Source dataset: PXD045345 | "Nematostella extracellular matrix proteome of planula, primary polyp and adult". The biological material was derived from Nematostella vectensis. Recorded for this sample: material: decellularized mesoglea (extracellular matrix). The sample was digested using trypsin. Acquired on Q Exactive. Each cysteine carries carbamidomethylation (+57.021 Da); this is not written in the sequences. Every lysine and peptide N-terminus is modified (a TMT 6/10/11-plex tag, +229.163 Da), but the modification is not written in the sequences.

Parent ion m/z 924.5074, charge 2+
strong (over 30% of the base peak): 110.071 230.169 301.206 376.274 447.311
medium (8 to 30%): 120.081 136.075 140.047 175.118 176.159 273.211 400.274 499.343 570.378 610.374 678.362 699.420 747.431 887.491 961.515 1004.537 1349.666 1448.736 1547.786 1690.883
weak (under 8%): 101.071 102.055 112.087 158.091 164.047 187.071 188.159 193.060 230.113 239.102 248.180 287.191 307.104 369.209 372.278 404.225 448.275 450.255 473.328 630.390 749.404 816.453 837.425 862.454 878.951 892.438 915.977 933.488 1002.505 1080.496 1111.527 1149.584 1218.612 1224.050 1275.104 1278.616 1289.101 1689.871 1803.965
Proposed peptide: AVVAQ[+0.9840]FDAGELITQR
Confidence: near certain
Close rivals: none in contention
Theoretical neutral mass: 1846.9992 Da
Precursor mass error: +0.6 ppm
Share of listed intensity explained: 49%
Bond coverage: 10 of 14
Source protein: Prohibitin (NEMVEDRAFT_v1g177481, A7RG85)
Protein positions: 129-143
Organism: Nematostella vectensis
Residues whose order the peaks leave open: F6-D7, G9-E10, T13-Q14
Peak labels: {"175.118": "y1", "404.225": "y3", "630.390": "y5", "816.453": "y7", "887.491": "y8", "1149.584": "y10", "1278.616": "y11", "1349.666": "y12", "1448.736": "y13", "1547.786": "y14", "301.206": "b1", "400.274": "b2", "499.343": "b3", "570.378": "b4", "699.420": "b5", "961.515": "b7", "1218.612": "b10", "158.091": "y1-NH3", "273.211": "a1", "372.278": "a2", "101.071": "imm(Q)", "102.055": "imm(E)", "112.087": "imm(R-NH3)", "120.081": "imm(F)", "230.169": "tag ion"}